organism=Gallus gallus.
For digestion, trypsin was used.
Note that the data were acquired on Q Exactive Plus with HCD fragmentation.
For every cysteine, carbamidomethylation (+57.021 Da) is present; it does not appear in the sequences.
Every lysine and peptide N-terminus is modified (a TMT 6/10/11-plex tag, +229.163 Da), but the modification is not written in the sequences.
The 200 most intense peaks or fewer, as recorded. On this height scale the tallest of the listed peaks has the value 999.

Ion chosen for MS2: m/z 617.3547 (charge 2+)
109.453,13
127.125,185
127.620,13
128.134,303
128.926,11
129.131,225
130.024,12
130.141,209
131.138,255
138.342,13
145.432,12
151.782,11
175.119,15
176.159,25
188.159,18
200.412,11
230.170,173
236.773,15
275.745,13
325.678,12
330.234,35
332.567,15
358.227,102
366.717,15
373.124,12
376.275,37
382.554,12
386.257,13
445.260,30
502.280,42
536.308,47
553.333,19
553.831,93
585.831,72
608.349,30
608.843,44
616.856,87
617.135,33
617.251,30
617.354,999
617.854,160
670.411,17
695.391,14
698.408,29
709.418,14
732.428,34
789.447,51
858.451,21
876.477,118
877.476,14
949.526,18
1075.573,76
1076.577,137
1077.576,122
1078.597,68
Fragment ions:
ion	m/z
y1 +K	376.275
y2 +C	536.308
y4 +PV	732.428
y4 2+	366.717
y5 +G	789.447
y6 +S	876.477
b1 +Q	358.227
b2 +S	445.260
b3 +G	502.280
b5 +PV	698.408
a1	330.234
a5	670.411
p-H2O 2+	608.349
p-NH3 2+	608.843
p 2+	617.354
whole tag	230.170
reporter	127.125
reporter	128.134
reporter	129.131
reporter	130.141
reporter	131.138
p 2+ isotope	617.854
y6 isotope	877.476
Assignment: QSGPVCK
How sure: near certain
Elemental formula: C47[13C]8H94N12[15N]2O15S; Precursor mass error: -0.4 ppm; Backbone bonds with an ion: 5 of 6; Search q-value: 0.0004; Protein match: E3 ubiquitin-protein ligase UHRF (UHRF1, A0A8V1AJ28); Protein's organism: Gallus gallus; Measured neutral mass: 1232.695 Da; Order taken from the database: P4-V5